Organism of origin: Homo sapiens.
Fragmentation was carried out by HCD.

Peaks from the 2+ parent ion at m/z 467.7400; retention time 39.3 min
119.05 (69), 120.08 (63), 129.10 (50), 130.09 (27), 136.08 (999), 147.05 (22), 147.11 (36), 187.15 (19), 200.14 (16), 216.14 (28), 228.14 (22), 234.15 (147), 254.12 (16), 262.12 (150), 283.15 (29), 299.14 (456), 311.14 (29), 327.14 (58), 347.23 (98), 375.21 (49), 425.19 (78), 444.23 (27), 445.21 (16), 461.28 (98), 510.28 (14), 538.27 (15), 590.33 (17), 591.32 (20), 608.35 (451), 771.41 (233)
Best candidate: YYFNLSK, probability 0.99
Modifications: none; Precursor error: +6.2 ppm; Intensity explained: 95%; Protein: Serine/threonine-protein phosphatase CPPED1 (CPPED1, Q9BRF8); Location: 219-225; Organism: Homo sapiens; Neutral mass: 933.465 Da; Order not shown by the fragments: none
Labelled peaks: 147.11 -> y1, 234.15 -> y2, 347.23 -> y3, 461.28 -> y4, 608.35 -> y5, 771.41 -> y6, 327.14 -> b2, 129.10 -> y1-H2O, 130.09 -> y1-NH3, 216.14 -> y2-H2O, 590.33 -> y5-H2O, 591.32 -> y5-NH3, 299.14 -> a2, 200.14 -> internal NL-CO, 228.14 -> internal NL, 262.12 -> internal FN, 283.15 -> internal YF-CO, 311.14 -> internal YF, 375.21 -> internal FNL, 425.19 -> internal YFN, 538.27 -> internal YFNL, 120.08 -> imm(F), 136.08 -> imm(Y)